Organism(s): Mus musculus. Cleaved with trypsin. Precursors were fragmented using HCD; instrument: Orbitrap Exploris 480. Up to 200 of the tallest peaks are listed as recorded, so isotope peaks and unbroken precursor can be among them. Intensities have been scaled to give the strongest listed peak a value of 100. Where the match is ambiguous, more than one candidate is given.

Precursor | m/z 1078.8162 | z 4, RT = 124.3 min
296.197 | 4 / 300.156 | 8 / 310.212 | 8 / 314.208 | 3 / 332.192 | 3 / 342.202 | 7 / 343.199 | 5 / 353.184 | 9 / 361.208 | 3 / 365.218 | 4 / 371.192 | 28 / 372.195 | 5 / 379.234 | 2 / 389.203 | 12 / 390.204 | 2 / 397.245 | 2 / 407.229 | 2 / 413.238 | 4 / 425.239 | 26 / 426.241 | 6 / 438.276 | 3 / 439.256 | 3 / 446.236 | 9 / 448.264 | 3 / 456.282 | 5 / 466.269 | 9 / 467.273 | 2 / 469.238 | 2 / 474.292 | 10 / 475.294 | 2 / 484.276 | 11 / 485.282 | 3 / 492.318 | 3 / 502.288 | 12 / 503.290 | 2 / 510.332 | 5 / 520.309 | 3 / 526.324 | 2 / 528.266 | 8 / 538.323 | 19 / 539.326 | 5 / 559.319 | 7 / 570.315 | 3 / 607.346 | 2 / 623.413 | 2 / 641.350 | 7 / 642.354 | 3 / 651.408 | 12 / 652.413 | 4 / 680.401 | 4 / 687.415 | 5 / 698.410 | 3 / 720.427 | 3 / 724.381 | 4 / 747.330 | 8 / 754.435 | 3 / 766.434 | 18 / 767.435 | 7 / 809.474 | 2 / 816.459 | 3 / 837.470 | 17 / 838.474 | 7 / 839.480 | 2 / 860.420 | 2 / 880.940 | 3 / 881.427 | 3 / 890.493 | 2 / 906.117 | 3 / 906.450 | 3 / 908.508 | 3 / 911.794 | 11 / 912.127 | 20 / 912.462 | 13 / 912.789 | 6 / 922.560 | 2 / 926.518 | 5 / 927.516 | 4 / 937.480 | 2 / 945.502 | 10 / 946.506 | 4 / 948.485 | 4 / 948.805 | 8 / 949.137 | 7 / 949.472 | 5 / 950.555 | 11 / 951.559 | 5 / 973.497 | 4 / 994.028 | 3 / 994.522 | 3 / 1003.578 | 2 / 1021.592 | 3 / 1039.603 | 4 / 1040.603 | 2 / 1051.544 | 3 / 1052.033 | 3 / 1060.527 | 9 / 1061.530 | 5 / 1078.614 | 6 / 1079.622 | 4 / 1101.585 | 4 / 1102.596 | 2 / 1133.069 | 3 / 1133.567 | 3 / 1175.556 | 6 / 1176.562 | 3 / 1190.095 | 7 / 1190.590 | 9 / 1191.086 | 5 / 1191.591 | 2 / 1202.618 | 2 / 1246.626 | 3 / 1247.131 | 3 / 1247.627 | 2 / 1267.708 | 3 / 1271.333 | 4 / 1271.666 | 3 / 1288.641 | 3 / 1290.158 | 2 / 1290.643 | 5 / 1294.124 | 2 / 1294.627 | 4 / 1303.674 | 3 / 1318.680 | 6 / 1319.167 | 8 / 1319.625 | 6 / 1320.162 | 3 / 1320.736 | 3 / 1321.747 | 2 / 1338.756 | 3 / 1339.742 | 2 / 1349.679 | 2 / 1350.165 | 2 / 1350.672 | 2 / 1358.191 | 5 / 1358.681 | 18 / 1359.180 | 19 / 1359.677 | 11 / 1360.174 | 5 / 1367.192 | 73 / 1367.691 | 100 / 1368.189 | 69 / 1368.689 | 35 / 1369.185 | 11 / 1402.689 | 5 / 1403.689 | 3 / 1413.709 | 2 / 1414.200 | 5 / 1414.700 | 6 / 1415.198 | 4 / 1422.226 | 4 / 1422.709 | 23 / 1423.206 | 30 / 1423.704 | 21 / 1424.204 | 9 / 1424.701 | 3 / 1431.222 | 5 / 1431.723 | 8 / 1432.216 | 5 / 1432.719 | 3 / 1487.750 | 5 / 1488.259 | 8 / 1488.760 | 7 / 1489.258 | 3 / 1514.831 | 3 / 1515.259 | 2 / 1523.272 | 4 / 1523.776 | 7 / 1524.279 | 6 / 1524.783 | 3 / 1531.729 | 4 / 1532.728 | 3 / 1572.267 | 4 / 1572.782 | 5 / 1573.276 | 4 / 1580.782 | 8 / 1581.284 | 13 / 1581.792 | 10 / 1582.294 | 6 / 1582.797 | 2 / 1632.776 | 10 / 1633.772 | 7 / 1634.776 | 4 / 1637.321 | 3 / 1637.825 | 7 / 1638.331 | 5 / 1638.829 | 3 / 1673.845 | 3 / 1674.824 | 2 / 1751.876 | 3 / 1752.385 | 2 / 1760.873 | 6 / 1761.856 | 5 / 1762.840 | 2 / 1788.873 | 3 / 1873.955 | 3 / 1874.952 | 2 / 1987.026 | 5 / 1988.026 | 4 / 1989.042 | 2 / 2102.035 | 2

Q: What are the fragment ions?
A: y3+ +NAK (332.19), y4+ +N (446.24), y5+ +L (559.32), y6+ +K (687.42), y7+ +E (816.46), y8+ +E (945.50), y9+ +D (1060.53), y10+ +D (1175.56), y11+ +L (1288.64), y12+ +N (1402.69), y13+ +E (1531.73), y14+ +T (1632.78), y15+ +K (1760.87), y15++ (880.94), y16+ +L (1873.96), y16++ (937.48), y17+ +L (1987.03), y17++ (994.03), y18+ +D (2102.04), y18++ (1051.54), y19++ +Y (1133.07), y20++ +N (1190.10), y21++ +I (1246.63), y22++ +S (1290.16), y22+++ (860.42), y24++ +PG (1367.19), y24+++ (911.79), y25++ +Q (1431.22), y26++ +I (1487.75), y27++ +A (1523.27), y28++ +D (1580.78), y29++ +I (1637.32), b4+ (389.20), b5+ +L (502.29), b7+ +PV (698.41), b9+ +LD (926.52), b10+ +L (1039.60), b12+ +ID (1267.71), b13+ +A (1338.76), y24-H2O++ (1358.19), y24-NH3++ (1358.68), y25-H2O++ (1422.23), y25-NH3++ (1422.71), y28-NH3++ (1572.27), b4-H2O+ (371.19), b5-H2O+ (484.28), b7-H2O+ (680.40), b9-H2O+ (908.51), b10-H2O+ (1021.59), b13-H2O+ (1320.74), a4+ (361.21), a5+ (474.29), internal-IDA (300.16), internal-LPV (310.21), internal-LDL (342.20), internal-SLPV (397.25), internal-LIDA (413.24), internal-PVLD (425.24), internal-PVLDL (538.32), internal-PVLDLI (651.41), b4-H2O+ M+1 (372.20), b4+ M+1 (390.20), internal-PVLD M+1 (426.24), a5+ M+1 (475.29), b5-H2O+ M+1 (485.28), b5+ M+1 (503.29), internal-PVLDL M+1 (539.33), internal-PVLDLI M+1 (652.41), y24+++ M+1 (912.13), y24+++ M+2 (912.46), y24+++ M+3 (912.79), b9+ M+1 (927.52), y8+ M+1 (946.51), y17++ M+1 (994.52), b10+ M+1 (1040.60), y9+ M+1 (1061.53), y19++ M+1 (1133.57), y10+ M+1 (1176.56), y20++ M+1 (1190.59), y20++ M+2 (1191.09), y20++ M+3 (1191.59), y21++ M+1 (1247.13), y21++ M+2 (1247.63), b13-H2O+ M+1 (1321.75), y24-NH3++ M+1 (1359.18), y24-NH3++ M+2 (1359.68), y24-NH3++ M+3 (1360.17), y24++ M+1 (1367.69), y24++ M+2 (1368.19), y24++ M+3 (1368.69), y12+ M+1 (1403.69), y25-NH3++ M+1 (1423.21), y25-NH3++ M+2 (1423.70), y25-NH3++ M+3 (1424.20), y25++ M+1 (1431.72), y25++ M+2 (1432.22), y25++ M+3 (1432.72), y26++ M+1 (1488.26), y26++ M+2 (1488.76), y26++ M+3 (1489.26), y27++ M+1 (1523.78), y27++ M+2 (1524.28), y27++ M+3 (1524.78), y13+ M+1 (1532.73), y28++ M+1 (1581.28), y28++ M+2 (1581.79), y28++ M+3 (1582.29), y14+ M+1 (1633.77), y14+ M+2 (1634.78), y29++ M+1 (1637.83), y29++ M+2 (1638.33), y29++ M+3 (1638.83), y16+ M+1 (1874.95), y17+ M+1 (1988.03), y17+ M+2 (1989.04)

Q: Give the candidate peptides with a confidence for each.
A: ISTSLPVLDLIDAIQPGSINYDLLKTENLDDEEKLNNAK
Estimated probability: 99%